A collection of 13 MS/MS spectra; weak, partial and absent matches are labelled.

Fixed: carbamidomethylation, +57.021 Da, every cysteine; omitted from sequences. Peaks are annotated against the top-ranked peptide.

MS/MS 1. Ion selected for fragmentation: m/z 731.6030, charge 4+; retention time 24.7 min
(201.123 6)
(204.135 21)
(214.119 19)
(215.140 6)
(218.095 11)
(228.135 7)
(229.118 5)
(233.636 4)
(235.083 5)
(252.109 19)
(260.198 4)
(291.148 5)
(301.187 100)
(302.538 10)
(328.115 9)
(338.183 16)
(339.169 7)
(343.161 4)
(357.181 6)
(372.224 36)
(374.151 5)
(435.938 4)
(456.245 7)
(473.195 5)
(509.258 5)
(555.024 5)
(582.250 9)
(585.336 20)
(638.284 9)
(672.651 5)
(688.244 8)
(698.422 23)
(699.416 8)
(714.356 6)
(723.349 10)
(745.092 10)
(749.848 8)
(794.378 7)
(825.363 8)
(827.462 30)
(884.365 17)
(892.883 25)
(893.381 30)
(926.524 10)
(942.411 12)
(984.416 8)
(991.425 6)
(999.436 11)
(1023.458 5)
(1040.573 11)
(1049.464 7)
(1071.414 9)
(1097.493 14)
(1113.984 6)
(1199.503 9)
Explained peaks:
VE-CO internal	201.123
y2	204.135
VN internal	214.119
LT internal	215.140
IN internal	228.135
VE internal	229.118
b2-NH3	235.083
b2	252.109
y3	301.187
NVE internal	343.161
y4	372.224
NVEI internal	456.245
y6	585.336
b5	638.284
y7	698.422
y8	827.462
b16-NH3 2+	884.365
b16 2+	892.883
b16 2+ 13C	893.381
y9	926.524
b17 2+	942.411
b8	984.416
b18 2+	999.436
y10	1040.573
b9	1097.493
Rank 1: NHKEEMSQLTGQNS(+27.99)GDVNVEINVAPGK
Match confidence: low
Not ruled out: NHKEEMSQLT(+27.99)GQNSGDVNVEINVAPGK - low; NHKEEMS(+27.99)QLTGQNSGDVNVEINVAPGK - very low

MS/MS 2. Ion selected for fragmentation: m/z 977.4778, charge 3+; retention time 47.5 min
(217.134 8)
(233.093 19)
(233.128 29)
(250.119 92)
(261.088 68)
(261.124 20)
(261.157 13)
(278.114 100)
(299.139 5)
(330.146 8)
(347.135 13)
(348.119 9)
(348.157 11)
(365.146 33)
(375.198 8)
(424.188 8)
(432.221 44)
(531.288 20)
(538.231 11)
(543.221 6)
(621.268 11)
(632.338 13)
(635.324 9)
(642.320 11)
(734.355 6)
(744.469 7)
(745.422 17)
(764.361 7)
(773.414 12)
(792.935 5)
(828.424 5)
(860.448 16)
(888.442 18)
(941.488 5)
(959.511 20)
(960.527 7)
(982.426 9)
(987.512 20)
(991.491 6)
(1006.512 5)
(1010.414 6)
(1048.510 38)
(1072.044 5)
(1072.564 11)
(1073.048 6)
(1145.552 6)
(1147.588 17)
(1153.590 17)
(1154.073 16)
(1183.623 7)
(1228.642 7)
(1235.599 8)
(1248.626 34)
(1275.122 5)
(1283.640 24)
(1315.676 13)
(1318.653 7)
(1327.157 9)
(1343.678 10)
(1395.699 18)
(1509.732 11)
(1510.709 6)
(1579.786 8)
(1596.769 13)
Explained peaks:
PY-CO internal	233.128
a2	250.119
b2-NH3	261.088
PY internal	261.124
y2	261.157
b2	278.114
YSP-H2O internal	330.146
b3-H2O	347.135
b3-NH3	348.119
YSP internal	348.157
b3	365.146
y3	375.198
PYY internal	424.188
y4	432.221
y5	531.288
PYYN internal	538.231
y6	632.338
y7	745.422
y8	860.448
y9	959.511
y18-NH3 2+	1006.512
y19 2+	1072.044
y20 2+	1153.590
y11-NH3	1183.623
y22-NH3 2+	1275.122
y22 2+	1283.640
y12	1315.676
y23-NH3 2+	1318.653
y23 2+	1327.157
Rank 1: NYSPYYNT(+27.99)IDDLKDQIVDLTVGNNK
Match confidence: very low
Not ruled out: NYSPYYNTIDDLKDQIVDLT(+27.99)VGNNK - very low

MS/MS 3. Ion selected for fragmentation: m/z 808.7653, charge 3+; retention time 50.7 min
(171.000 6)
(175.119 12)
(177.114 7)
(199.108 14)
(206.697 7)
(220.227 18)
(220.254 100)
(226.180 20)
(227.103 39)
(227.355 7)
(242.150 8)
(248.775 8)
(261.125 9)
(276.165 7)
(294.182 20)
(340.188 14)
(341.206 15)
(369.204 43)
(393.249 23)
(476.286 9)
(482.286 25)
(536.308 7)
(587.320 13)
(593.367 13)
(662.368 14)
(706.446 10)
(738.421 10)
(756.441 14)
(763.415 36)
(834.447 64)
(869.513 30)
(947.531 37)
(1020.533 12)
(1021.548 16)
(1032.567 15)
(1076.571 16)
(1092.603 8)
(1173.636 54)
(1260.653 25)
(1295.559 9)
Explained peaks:
y1	175.119
PE-CO internal	199.108
PE internal	227.103
b2	261.125
y2	276.165
PPV internal	294.182
PEI internal	340.188
PPVV internal	393.249
y10 2+	587.320
PPVVTV internal	593.367
y5	662.368
b7-H2O	738.421
b7	756.441
y6	763.415
y7	834.447
b8	869.513
y8	947.531
b9	1032.567
y9	1076.571
y10	1173.636
y11	1260.653
Rank 1: YPPVVTVLYMSPEIATCLITR at M+1
Match confidence: high
Not ruled out: nothing close
Explained intensity: 59%

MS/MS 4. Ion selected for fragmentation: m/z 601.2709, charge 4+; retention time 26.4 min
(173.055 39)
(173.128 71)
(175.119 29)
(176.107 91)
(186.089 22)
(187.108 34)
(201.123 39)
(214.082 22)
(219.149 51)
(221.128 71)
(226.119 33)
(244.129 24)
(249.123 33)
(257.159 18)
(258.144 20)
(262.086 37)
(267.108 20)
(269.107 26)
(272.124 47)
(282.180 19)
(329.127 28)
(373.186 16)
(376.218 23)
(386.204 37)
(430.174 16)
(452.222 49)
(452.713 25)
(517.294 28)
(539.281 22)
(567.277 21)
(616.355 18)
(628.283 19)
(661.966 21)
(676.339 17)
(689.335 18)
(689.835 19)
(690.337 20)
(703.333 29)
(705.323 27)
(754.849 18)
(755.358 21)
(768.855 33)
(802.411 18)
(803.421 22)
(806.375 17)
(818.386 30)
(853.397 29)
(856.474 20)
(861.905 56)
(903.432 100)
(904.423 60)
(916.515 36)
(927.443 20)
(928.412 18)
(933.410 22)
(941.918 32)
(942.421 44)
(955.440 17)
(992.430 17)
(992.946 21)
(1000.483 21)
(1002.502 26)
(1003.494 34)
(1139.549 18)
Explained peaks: none
Rank 1: unidentified

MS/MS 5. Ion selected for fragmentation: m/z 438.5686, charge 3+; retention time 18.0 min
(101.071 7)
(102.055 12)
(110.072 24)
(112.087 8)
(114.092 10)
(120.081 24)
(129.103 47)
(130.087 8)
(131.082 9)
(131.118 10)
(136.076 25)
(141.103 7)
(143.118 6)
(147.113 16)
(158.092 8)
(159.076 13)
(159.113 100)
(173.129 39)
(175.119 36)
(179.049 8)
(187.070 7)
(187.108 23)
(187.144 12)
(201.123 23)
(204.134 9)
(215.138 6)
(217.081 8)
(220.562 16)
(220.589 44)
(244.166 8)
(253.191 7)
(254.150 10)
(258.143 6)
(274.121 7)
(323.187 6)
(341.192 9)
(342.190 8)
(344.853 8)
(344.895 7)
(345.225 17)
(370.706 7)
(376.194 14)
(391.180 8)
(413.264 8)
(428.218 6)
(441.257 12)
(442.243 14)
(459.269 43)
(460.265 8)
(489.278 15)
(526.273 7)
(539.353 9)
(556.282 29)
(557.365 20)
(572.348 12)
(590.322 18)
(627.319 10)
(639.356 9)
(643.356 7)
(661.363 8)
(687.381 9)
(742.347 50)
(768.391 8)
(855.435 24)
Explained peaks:
imm. Q	101.071
imm. R-NH3	112.087
y1-NH3	158.092
y1	175.119
b3	342.190
y3	345.225
y7-H2O 2+	370.706
a4	413.264
b8 2+	428.218
b4	441.257
y4-NH3	442.243
y4	459.269
b5	556.282
y5	572.348
b6	627.319
y6	687.381
b7	742.347
b8	855.435
Rank 1: RQGVDADINGLR
Match confidence: high
Not ruled out: nothing close
Explained intensity: 30%

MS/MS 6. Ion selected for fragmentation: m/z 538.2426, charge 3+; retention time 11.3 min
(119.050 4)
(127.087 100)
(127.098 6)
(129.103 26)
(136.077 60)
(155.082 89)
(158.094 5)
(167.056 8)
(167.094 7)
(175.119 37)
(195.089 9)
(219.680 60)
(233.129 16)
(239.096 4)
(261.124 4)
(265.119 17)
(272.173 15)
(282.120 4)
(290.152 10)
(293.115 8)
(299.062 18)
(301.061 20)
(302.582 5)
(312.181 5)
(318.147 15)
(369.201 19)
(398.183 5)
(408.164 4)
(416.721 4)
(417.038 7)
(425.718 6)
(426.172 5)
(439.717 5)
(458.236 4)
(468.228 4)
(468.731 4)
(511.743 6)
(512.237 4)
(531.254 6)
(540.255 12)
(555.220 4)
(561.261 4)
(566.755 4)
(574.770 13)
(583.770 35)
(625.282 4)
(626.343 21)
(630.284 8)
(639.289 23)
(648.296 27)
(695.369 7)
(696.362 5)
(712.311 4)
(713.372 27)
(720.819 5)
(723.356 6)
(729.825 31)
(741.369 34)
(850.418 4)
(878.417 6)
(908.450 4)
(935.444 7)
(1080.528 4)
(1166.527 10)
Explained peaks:
a2	127.087
imm. Y	136.077
b2	155.082
y1-NH3	158.094
GH-CO internal	167.094
y1	175.119
GH internal	195.089
y4-NH3 2+	233.129
PY internal	261.124
YE-CO internal	265.119
SGH internal	282.120
a3	290.152
YE internal	293.115
y2	312.181
b3	318.147
y3	369.201
y8 2+	439.717
y9 2+	468.228
y9 2+ 13C	468.731
y10 2+	511.743
y11-H2O 2+	531.254
y11 2+	540.255
y12-H2O 2+	574.770
y12 2+	583.770
y6	626.343
y13-H2O 2+	639.289
y13 2+	648.296
y14-H2O 2+	720.819
y7-H2O	723.356
y14 2+	729.825
y7	741.369
y8	878.417
y9	935.444
y12	1166.527
Rank 1: GPYESGSGHS(+27.99)SGLGHR
Match confidence: fairly high
Not ruled out: nothing close
Explained intensity: 70%

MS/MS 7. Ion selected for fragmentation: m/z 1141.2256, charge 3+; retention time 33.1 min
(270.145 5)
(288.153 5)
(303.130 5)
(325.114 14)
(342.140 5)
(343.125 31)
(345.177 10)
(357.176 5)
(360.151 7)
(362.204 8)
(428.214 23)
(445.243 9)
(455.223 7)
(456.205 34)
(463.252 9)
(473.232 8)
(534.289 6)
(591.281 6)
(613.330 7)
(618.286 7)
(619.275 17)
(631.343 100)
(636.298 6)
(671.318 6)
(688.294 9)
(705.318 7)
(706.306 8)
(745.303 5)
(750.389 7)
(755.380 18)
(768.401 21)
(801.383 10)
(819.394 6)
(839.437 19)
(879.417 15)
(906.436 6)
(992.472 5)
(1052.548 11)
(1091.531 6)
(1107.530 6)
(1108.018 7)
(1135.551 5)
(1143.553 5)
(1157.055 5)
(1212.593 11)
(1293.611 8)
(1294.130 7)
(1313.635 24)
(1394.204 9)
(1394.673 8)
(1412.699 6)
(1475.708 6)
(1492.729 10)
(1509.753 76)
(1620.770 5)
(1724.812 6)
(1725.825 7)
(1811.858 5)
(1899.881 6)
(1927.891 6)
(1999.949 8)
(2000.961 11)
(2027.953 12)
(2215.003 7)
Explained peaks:
PAT internal	270.145
SLS internal	288.153
b3	303.130
b4-H2O	342.140
b4-NH3	343.125
y3-NH3	345.177
b4	360.151
y3	362.204
y4-H2O	445.243
b5-H2O	455.223
b5-NH3	456.205
y4	463.252
b5	473.232
y5	534.289
y6-H2O	613.330
b6-H2O	618.286
b6-NH3	619.275
y6	631.343
b6	636.298
PVTCNV internal	671.318
b7-H2O	705.318
b7-NH3	706.306
y7-H2O	750.389
y14 2+	755.380
y7	768.401
y15 2+	819.394
y8	839.437
y17 2+	906.436
b10-H2O	992.472
y10	1052.548
b11-H2O	1091.531
y21 2+	1107.530
parent-NH3 3+	1135.551
y22 2+	1157.055
y11	1212.593
y25 2+	1293.611
y12	1313.635
y13-H2O	1394.673
y13	1412.699
y14-NH3	1492.729
y14	1509.753
y15-NH3	1620.770
y16	1724.812
y16 13C	1725.825
y17	1811.858
y19	2027.953
Rank 1: QSSGLYSLSSVVSVTS(+27.99)SSQPVTCNVAHPATNTK
Match confidence: very low
Not ruled out: QSSGLYSLSSVVSVT(+27.99)SSSQPVTCNVAHPATNTK - very low; QSSGLYSLSSVVS(+27.99)VTSSSQPVTCNVAHPATNTK - very low

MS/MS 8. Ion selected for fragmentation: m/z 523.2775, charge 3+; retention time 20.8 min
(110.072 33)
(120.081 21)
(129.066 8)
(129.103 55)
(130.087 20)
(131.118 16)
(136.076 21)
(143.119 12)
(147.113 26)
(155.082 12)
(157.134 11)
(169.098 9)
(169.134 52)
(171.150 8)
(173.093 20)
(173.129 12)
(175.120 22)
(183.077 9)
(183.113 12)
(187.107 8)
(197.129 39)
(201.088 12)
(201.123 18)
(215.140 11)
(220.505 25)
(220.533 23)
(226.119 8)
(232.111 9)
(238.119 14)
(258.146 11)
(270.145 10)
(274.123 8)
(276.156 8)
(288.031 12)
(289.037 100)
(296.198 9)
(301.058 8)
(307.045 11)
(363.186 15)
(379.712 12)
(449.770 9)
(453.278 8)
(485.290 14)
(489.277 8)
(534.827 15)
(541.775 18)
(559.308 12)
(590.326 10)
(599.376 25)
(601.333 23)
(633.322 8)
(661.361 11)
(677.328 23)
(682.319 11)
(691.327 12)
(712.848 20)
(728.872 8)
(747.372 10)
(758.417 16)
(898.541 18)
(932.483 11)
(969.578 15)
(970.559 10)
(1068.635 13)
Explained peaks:
imm. H	110.072
y1-H2O	129.103
y1-NH3	130.087
y1	147.113
y3-H2O 2+	173.093
y2-H2O	258.146
b2	274.123
y2	276.156
y3	363.186
y9 2+	541.775
y5	559.308
Rank 1: LCVLHEK(+27.99)TPVSEK
Match confidence: low
Not ruled out: LCVLHEKT(+27.99)PVSEK - very low

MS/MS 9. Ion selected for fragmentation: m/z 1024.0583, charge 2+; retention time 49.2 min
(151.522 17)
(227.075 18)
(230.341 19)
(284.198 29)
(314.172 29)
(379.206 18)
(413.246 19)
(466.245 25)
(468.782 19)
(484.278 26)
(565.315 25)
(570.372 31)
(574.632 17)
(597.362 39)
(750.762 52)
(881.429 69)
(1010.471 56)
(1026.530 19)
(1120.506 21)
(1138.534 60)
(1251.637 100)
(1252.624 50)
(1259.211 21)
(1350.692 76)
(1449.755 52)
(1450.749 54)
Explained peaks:
b3	284.198
LAE internal	314.172
y3	379.206
y4	466.245
b5	484.278
y5	565.315
b6	597.362
y8	881.429
y9	1010.471
y10-H2O	1120.506
y10	1138.534
y11	1251.637
y12	1350.692
y13	1449.755
y13 13C	1450.749
Rank 1: GLLAEIVVLQEGQMVSGFR at M+1
Match confidence: high
Not ruled out: nothing close
Explained intensity: 71%

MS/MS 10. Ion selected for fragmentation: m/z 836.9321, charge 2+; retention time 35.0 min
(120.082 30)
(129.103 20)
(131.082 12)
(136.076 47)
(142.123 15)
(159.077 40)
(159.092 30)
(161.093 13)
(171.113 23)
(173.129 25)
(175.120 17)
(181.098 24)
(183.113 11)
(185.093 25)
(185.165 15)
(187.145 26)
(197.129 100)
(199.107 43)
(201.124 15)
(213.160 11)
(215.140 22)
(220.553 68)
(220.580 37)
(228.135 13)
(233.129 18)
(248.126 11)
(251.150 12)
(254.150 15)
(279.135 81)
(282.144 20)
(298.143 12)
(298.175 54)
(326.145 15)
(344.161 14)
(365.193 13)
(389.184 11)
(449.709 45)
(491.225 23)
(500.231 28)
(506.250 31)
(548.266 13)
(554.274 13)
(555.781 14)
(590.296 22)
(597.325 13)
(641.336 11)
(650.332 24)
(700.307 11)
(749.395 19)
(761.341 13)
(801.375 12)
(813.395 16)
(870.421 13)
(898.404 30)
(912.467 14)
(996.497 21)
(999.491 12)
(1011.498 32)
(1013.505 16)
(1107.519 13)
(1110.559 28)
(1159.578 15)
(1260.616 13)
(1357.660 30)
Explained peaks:
imm. Y	136.076
y2	161.093
a2	187.145
b2-H2O	197.129
b2	215.140
y3	248.126
b3-H2O	298.175
LNH internal	365.193
y6	597.325
y10	996.497
y11	1159.578
y12	1260.616
y13	1357.660
Rank 1: LTTPTYGDLNHLVSAA
Match confidence: high
Not ruled out: nothing close
Explained intensity: 25%

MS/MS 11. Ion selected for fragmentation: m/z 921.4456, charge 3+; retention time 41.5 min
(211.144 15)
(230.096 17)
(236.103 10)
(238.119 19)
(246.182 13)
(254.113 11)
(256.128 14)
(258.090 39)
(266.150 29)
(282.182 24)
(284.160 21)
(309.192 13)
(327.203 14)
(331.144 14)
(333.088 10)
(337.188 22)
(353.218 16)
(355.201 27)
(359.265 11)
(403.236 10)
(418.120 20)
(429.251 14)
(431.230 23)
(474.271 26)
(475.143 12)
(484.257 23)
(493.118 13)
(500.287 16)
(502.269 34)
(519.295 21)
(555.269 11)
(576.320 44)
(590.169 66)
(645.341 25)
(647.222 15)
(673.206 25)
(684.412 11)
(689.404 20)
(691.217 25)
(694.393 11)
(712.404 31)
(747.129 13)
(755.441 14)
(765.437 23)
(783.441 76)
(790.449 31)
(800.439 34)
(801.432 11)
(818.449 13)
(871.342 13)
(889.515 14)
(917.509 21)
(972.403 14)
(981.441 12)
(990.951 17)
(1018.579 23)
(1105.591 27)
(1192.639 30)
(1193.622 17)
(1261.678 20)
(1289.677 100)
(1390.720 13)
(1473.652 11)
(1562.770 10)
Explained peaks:
PL internal	211.144
PC-CO internal	230.096
b3-H2O	238.119
y2	246.182
b3	256.128
PC internal	258.090
PSV-H2O internal	266.150
PLA internal	282.182
PSV internal	284.160
a4	327.203
LGC internal	331.144
CGD internal	333.088
b4-H2O	337.188
b4	355.201
y3	359.265
PCC internal	418.120
FPLA internal	429.251
PSVF internal	431.230
a5	474.271
PCCG internal	475.143
b5-H2O	484.257
CCGD internal	493.118
b5	502.269
y4	519.295
y5	576.320
PCCGD internal	590.169
y12 2+	645.341
a7	684.412
y6	689.404
PCCGDT internal	691.217
b7-H2O	694.393
b7	712.404
a8	755.441
b8-H2O	765.437
b8	783.441
y7	790.449
y8	889.515
y18-H2O 2+	981.441
y10	1105.591
y11	1192.639
y12	1289.677
y13	1390.720
b14	1473.652
y15	1562.770
Rank 1: APSVFPLAPCCGDTPSS(+27.99)TVTLGCLVK
Match confidence: very low
Not ruled out: APSVFPLAPCCGDTPSST(+27.99)VTLGCLVK - very low; APSVFPLAPCCGDTPSSTVT(+27.99)LGCLVK - very low

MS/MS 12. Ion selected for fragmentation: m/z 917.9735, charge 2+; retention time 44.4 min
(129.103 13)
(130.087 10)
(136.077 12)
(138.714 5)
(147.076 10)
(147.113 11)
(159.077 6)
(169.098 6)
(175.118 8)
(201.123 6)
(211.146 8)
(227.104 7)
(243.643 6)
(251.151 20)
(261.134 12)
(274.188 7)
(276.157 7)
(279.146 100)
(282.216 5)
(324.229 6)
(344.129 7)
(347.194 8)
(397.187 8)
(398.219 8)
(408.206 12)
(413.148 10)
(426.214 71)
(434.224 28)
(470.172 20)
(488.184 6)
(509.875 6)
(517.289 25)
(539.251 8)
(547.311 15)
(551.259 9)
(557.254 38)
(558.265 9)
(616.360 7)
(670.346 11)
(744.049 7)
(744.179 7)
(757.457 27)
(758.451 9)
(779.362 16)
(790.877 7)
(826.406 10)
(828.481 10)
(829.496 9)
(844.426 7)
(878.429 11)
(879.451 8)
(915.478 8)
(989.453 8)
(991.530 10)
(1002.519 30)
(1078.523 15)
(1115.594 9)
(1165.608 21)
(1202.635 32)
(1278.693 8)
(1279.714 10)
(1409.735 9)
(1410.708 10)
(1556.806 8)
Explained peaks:
y1-H2O	129.103
y1-NH3	130.087
imm. Y	136.077
y1	147.113
SA internal	159.077
AP internal	169.098
LS internal	201.123
PI internal	211.146
a2	251.151
b2-H2O	261.134
y2	276.157
b2	279.146
PII internal	324.229
y3	347.194
a3	398.219
b3-H2O	408.206
b3	426.214
y4	434.224
b4-H2O	539.251
y5	547.311
b4	557.254
b5	670.346
y7	757.457
b7-H2O	826.406
y8	828.481
b8-H2O	989.453
y9	991.530
b9	1078.523
y11	1165.608
y12	1278.693
y13	1409.735
y14	1556.806
Rank 1: (+27.99)-IHFMLSSYAPIISAEK
Match confidence: fairly high
Not ruled out: nothing close
Explained intensity: 62%

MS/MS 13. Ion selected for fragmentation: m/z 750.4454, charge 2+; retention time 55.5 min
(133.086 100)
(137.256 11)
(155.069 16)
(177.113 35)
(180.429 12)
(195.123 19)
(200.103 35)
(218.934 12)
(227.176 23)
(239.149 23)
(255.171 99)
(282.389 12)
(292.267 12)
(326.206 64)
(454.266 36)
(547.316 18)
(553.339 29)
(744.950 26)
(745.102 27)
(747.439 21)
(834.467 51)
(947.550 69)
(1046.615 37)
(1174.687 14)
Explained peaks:
AQ internal	200.103
a2	227.176
b2	255.171
b3	326.206
b4	454.266
y5	547.316
b5	553.339
y7	747.439
y8	834.467
y9	947.550
y10	1046.615
y11	1174.687
Rank 1: (+27.99)-LIAQVISSLTASLR
Match confidence: fairly high
Not ruled out: nothing close
Explained intensity: 62%

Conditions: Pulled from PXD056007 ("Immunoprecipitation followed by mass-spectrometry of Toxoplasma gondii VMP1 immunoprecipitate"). Biological source: Toxoplasma gondii RH. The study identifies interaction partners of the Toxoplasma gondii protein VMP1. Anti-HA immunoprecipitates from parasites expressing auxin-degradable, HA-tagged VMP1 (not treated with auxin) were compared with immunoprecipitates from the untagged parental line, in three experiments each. Sample conditions: strain: RH TIR1; material: tachyzoites grown in human foreskin fibroblasts; genotype: parental (RHTIR1); treatment: no auxin (IAA); time: 48 h post-infection; extract: anti-HA immunoprecipitate. Digestion protease: trypsin. Recorded with HCD fragmentation (instrument: Q Exactive HF).